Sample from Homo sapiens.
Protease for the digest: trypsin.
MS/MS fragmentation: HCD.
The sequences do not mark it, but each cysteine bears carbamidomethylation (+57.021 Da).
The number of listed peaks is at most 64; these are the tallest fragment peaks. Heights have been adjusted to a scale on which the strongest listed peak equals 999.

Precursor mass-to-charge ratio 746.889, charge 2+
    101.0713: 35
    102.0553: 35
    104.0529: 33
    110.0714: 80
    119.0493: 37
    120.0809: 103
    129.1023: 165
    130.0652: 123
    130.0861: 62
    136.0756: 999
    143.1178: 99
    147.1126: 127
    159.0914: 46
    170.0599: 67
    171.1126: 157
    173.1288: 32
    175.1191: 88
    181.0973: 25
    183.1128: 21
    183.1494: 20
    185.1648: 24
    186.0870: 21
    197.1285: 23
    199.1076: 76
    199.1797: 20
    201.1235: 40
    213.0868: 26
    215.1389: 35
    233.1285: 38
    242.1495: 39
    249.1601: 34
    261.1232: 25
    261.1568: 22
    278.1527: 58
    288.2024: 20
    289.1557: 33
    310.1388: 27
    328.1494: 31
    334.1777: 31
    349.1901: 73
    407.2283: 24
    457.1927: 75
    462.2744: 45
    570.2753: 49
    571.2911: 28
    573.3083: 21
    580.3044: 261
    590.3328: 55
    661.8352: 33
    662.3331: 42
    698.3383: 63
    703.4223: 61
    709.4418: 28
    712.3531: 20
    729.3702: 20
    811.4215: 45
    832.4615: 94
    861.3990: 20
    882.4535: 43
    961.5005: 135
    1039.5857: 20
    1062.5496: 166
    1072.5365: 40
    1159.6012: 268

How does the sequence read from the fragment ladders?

With m/z 746.889 and charge 2+, the precursor has a neutral mass of 1491.763 Da.

The y-ion series, read from the C-terminus, with a start of 19.018 (water plus a proton):
y1 147.1126: +128.0948 = K
y2 278.1527: +131.0401 = M
y3 349.1901: +71.0374 = A
y4 462.2744: +113.0843 = L/I
y5 590.3328: +128.0584 = Q
y6 703.4223: +113.0895 = L/I
y7 832.4615: +129.0392 = E
y8 961.5005: +129.0390 = E
y9 1062.5496: +101.0491 = T
y10 1159.6012: +97.0516 = P
MH+ exceeds the last y ion by 333.17, corresponding to an unassigned stretch

For the b series, read from the N-terminus and start from a proton (1.007):
b2 171.1126: +170.1053 = a gap that could be A + V, or G + L/I
b3 334.1777: +163.0651 = Y

Result: (170.1053 Da)YPTEELQLAMK, incomplete where a mass is shown. I and L are not distinguished.

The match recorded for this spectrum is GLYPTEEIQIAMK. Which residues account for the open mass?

GL weighs 170.106, for the gap of 170.1053.
Its calculated mass is 1491.764 Da, and the precursor gives 1491.763.

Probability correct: 99%
Fragment assignments:
Y immonium: 136.0756
y10: 1159.6012
y10 2+: 580.3044
y9: 1062.5496
y1-H2O: 129.1023
b2: 171.1126
y8: 961.5005
y1: 147.1126
a2: 143.1178
y7: 832.4615
internal PT: 199.1076
internal PTEE: 457.1927
y3: 349.1901
internal PTEEIQ: 698.3383
y1-NH3: 130.0861
y6: 703.4223
y2: 278.1527
y5: 590.3328
internal PTEEI: 570.2753
y4: 462.2744
y11 2+ iso1: 662.3331
internal IQ: 242.1495
E immonium: 102.0553
Q immonium: 101.0713
y11 2+: 661.8352
M immonium: 104.0529
internal PTE: 328.1494
b3: 334.1777
internal PTE-H2O: 310.1388
internal PT-H2O: 181.0973
y2-NH3: 261.1232
y5-NH3: 573.3083